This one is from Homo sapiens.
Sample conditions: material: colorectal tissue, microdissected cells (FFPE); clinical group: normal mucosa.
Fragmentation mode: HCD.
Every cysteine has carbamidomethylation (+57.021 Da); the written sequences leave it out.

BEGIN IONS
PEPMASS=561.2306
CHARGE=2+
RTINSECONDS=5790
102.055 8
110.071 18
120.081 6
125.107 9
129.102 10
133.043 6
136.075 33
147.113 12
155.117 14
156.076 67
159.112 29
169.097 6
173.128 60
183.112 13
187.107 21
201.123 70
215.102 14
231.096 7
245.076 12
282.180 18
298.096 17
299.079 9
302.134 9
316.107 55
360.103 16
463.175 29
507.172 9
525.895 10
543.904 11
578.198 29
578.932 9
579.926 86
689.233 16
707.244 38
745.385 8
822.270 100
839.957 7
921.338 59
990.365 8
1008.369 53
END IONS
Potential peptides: {"LSVDEDFCH": "99%"}
Mods: only the fixed ones
Monoisotopic mass: 1120.4495 Da
Error: -2.6 ppm
Matched intensity: 78%
Cleavages seen: 8 of 8
Source protein: Transmembrane protein 87B (TMEM87B, Q96K49)
Taxon: Homo sapiens
Precursor neutral mass: 1120.447 Da
Order not fixed by the main ion series: none
Identified fragments: 156.076 (y1+), 316.107 (y2+), 463.175 (y3+), 578.198 (y4+), 707.244 (y5+), 822.270 (y6+), 921.338 (y7+), 1008.369 (y8+), 201.123 (b2+), 298.096 (y2-H2O+), 689.233 (y5-H2O+), 990.365 (y8-H2O+), 183.112 (b2-H2O+), 282.180 (b3-H2O+), 173.128 (a2+), 159.112 (int SV-CO), 169.097 (int SV-H2O), 187.107 (int SV), 215.102 (int VD), 245.076 (int DE), 302.134 (int SVD), 360.103 (int DED), 507.172 (int DEDF), 102.055 (immonium E), 110.071 (immonium H), 120.081 (immonium F), 133.043 (immonium C(cam))